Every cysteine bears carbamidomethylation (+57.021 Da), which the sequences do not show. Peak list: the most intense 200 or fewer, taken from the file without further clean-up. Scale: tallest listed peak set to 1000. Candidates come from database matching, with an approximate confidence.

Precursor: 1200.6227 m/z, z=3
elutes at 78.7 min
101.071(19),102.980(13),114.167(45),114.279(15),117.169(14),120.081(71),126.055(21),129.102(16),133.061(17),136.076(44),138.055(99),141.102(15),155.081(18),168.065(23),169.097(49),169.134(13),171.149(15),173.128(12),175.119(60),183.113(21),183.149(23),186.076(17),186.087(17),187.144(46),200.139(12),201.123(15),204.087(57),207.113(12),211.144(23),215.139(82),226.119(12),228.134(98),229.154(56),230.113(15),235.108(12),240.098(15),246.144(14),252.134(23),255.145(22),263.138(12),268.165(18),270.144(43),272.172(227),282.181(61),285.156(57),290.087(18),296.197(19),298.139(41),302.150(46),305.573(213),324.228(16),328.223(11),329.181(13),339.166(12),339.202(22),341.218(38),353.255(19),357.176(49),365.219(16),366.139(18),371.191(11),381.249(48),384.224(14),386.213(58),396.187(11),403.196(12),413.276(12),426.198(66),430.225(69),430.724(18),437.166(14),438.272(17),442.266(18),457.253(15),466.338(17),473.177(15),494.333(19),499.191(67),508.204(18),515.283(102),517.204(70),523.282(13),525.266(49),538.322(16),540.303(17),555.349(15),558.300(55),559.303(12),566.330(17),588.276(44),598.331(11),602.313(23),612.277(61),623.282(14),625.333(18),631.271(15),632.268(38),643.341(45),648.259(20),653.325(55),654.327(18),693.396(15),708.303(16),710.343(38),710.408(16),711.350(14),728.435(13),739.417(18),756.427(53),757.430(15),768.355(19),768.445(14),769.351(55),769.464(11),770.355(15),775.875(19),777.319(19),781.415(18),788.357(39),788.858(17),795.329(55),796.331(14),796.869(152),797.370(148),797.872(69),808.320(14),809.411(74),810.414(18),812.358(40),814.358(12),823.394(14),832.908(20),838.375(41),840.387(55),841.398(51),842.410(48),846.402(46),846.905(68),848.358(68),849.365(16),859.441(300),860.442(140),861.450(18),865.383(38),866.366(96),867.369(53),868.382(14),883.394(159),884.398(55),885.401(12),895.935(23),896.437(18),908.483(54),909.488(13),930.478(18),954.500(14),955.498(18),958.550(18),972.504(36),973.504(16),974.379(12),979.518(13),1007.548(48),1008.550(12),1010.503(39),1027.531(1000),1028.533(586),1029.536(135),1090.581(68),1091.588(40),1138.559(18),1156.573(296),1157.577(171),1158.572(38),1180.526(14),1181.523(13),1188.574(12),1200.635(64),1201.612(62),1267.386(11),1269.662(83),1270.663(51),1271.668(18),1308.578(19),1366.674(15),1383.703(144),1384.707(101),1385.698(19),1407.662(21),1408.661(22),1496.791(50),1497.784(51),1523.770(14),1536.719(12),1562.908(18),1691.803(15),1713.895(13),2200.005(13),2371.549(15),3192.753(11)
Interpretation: AYGTDR(+0.98)FAPAEQVQGVVVTLLNLEPAPGFTANPR (good, 90%)
PTMs: citrullination on R6 | Molecular formula: C162H251N43O50 | Calculated monoisotopic mass: 3598.8420 Da | Explained intensity: 66% | Bonds covered: 23 of 33 | From protein: Cartilage intermediate layer protein 2 (Cilp2, D3Z7H8) | Position in protein: 749-782 | Neutral mass: 3598.846 Da | Order taken from the database: A1-Y2, G3-D5, R6-F7, P9-E11, V18-L20, P27-F29
Labelled peaks: {"101.07": "imm. Q", "120.08": "imm. F", "136.08": "imm. Y", "141.10": "int(AP-28)", "155.08": "int(PG)", "169.10": "int(AP)", "173.13": "int(VT-28)", "175.12": "y1", "183.11": "int(VT-18)", "186.09": "int(QG)", "187.14": "int(TL-28)", "200.14": "int(QV-28)", "201.12": "int(VT)", "207.11": "a2", "215.14": "int(TL)", "226.12": "int(APG)", "228.13": "int(QV)", "235.11": "b2", "255.15": "y2-17", "272.17": "y2", "285.16": "int(VQG)", "298.14": "int(PAE)", "302.15": "int(PGF)", "328.22": "int(TLL)", "339.17": "int(EQV-18)", "341.22": "int(LLN)", "357.18": "int(EQV)", "384.22": "int(VQGV)", "386.21": "y3", "403.20": "int(PGFT)", "413.28": "int(VVTL)", "426.20": "int(PAEQ)", "430.23": "y8(2+)", "430.72": "y8(2+) M+1", "437.17": "int(YGTD)", "442.27": "int(TLLN)", "457.25": "y4", "508.20": "b5", "525.27": "int(PAEQV)", "558.30": "y5", "559.30": "y5 M+1", "588.28": "int(PGFTAN)", "648.26": "b6-17", "653.33": "int(PAEQVQ)", "654.33": "int(PAEQVQ) M+1", "768.36": "b14(2+)", "788.36": "b15-17(2+)", "788.86": "b15-17(2+) M+1", "795.33": "b7-17", "796.33": "b7-17 M+1", "796.87": "b15(2+)", "797.37": "b15(2+) M+1", "797.87": "b15(2+) M+2", "812.36": "b7", "846.40": "b16(2+)", "846.91": "b16(2+) M+1", "859.44": "y8", "860.44": "y8 M+1", "861.45": "y8 M+2", "865.38": "b8-18", "866.37": "b8-17", "867.37": "b8-17 M+1", "883.39": "b8", "884.40": "b8 M+1", "885.40": "b8 M+2", "895.94": "b17(2+)", "896.44": "b17(2+) M+1", "930.48": "y9", "1010.50": "y10-17", "1027.53": "y10", "1028.53": "y10 M+1", "1029.54": "y10 M+2", "1138.56": "y11-18", "1156.57": "y11", "1157.58": "y11 M+1", "1158.57": "y11 M+2", "1180.53": "b11", "1181.52": "b11 M+1", "1269.66": "y12", "1270.66": "y12 M+1", "1271.67": "y12 M+2", "1308.58": "b12", "1366.67": "y13-17", "1383.70": "y13", "1384.71": "y13 M+1", "1407.66": "b13", "1408.66": "b13 M+1", "1496.79": "y14", "1497.78": "y14 M+1", "1691.80": "b16"}

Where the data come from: Organism(s): Mus musculus. Recorded for this sample: treatment: pulsed SILAC heavy lysine diet. Proteolysis: trypsin. The experiment used HCD for fragmentation.